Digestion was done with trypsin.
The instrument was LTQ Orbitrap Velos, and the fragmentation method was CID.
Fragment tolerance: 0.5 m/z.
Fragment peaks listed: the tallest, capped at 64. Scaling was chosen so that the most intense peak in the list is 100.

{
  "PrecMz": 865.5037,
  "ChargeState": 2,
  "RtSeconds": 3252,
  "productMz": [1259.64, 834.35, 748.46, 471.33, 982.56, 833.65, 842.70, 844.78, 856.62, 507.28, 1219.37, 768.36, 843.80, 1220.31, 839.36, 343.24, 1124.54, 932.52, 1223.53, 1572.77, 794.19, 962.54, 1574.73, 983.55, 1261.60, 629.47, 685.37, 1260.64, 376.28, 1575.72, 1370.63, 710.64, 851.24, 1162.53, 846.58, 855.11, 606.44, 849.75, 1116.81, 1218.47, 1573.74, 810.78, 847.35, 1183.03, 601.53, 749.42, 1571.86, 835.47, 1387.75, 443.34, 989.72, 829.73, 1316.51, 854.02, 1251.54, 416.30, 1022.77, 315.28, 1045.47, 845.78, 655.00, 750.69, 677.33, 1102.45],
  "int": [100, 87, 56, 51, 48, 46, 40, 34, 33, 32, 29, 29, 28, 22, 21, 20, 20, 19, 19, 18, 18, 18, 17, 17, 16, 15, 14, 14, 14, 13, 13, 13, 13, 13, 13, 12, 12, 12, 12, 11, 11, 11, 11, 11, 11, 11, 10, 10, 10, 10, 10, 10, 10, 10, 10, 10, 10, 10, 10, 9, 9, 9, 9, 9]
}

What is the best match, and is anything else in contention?
(tmt)-LQPAEVDAAVMK(tmt) - 0.99

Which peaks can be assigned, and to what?
  376.28 y1
  507.28 y2
  606.44 y3
  677.33 y4
  748.46 y5
  962.54 y7
  1162.53 y9
  1259.64 y10
  1387.75 y11
  343.24 b1
  471.33 b2
  768.36 b5
  982.56 b7
  1124.54 b9
  1223.53 b10
  315.28 a1
  443.34 a2
  856.62 parent-H2O^2+
  749.42 y5 M+1
  983.55 b7 M+1
  1260.64 y10 M+1

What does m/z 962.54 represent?
Identity of m/z 962.54: y7 - the last 7 residues (VDAAVMK), charge 1+.